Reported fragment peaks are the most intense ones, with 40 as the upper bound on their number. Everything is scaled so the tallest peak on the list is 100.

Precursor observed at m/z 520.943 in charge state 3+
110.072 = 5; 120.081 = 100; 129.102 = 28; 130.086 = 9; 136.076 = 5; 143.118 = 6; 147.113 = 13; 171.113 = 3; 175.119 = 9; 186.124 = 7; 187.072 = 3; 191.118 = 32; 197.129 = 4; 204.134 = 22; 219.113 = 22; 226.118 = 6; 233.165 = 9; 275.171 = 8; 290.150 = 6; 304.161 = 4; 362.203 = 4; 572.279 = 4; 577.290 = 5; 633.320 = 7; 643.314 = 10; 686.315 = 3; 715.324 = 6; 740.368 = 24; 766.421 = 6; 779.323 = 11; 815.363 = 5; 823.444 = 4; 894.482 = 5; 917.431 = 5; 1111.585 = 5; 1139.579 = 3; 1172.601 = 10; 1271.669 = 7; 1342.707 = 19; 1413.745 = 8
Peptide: FAAVVRPQDGASSAGK (firm)
Modifications: none
Chemical formula: C67H109N21O22
Matched intensity: 71%
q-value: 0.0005
Observed mass: 1559.807 Da
Stretches of unproven order: V5-R6, P7-D9, G10-S12
Fragment ions: 120.081 imm(F), 191.118 a2, 129.102 y1-H2O, 219.113 b2, 204.134 y2, 1342.707 y14, 147.113 y1, 1172.601 y12, 130.086 y1-NH3, 1413.745 y15, 275.171 y3, 186.124 y2-H2O, 1271.669 y13, 290.150 b3, 226.118 int PQ, 143.118 int AV-CO, 917.431 y10, 577.290 y7, 362.203 y4, 171.113 int AV

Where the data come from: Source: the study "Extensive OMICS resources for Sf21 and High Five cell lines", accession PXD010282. The study's record names Spodoptera frugiperda and Trichoplusia ni. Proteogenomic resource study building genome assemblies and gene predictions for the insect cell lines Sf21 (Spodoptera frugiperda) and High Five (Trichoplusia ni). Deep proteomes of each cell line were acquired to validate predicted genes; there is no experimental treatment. Conditions of this sample: strain: Sf21; material: cells; extract: tryptic peptides, high pH reversed-phase prefractionated; method: MaxQuant Andromeda peak list, HCD FTMS. The proteins had been digested by trypsin. Fragment peaks have been charge-reduced to 1+ wherever their charge could be determined.